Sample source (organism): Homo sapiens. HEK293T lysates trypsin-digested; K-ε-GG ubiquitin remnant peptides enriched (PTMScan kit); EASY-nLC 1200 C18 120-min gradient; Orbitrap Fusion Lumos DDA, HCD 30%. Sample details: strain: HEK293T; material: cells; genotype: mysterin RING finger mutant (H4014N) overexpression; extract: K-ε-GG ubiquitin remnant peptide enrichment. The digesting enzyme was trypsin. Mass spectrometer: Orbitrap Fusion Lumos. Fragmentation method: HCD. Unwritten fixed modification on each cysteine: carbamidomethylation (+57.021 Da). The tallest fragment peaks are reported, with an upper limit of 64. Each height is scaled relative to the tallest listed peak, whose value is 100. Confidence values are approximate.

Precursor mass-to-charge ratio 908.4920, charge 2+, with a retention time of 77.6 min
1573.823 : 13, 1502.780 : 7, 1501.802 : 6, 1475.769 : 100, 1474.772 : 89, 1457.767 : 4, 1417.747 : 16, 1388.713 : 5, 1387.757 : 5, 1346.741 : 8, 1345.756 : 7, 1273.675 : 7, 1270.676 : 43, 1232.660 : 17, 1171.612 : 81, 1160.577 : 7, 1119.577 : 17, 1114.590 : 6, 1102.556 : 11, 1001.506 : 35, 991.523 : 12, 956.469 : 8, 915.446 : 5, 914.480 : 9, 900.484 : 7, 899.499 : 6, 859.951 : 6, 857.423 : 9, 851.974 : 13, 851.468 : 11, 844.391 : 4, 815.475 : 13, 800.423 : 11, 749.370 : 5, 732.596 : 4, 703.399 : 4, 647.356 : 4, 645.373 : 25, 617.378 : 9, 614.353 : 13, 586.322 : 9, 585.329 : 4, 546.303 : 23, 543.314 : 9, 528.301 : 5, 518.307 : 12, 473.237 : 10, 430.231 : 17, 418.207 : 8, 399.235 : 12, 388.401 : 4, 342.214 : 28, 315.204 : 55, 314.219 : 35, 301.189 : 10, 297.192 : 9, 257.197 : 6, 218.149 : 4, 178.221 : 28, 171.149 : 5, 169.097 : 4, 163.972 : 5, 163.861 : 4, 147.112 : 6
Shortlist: {"K(gg)VGFVGISNWALDPAK": "99%"}
Elemental formula: C84H130N22O23; Precursor mass error: +0.8 ppm; Matched intensity: 72%; Bond coverage: 15 of 15; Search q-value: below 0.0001; Measured neutral mass: 1814.969 Da; Residues the ladder does not order: none
Peak annotations:
| m/z | ion |
|---|---|
| 147.112 | y1 |
| 169.097 | internal-PA |
| 218.149 | y2 |
| 297.192 | y3-H2O |
| 314.219 | a2 |
| 315.204 | y3 |
| 342.214 | b2 |
| 399.235 | b3 |
| 430.231 | y4 |
| 518.307 | a4 |
| 528.301 | b4-H2O |
| 543.314 | y5 |
| 546.303 | b4 |
| 614.353 | y6 |
| 617.378 | a5 |
| 645.373 | b5 |
| 800.423 | y7 |
| 815.475 | b7 |
| 899.499 | p-H2O++ |
| 914.480 | y8 |
| 1001.506 | y9 |
| 1114.590 | y10 |
| 1171.612 | y11 |
| 1270.676 | y12 |
| 1273.675 | b11 |
| 1417.747 | y13 |
| 1474.772 | y14 |
| 1475.769 | y14 isotope |
| 1501.802 | b13 |
| 1573.823 | y15 |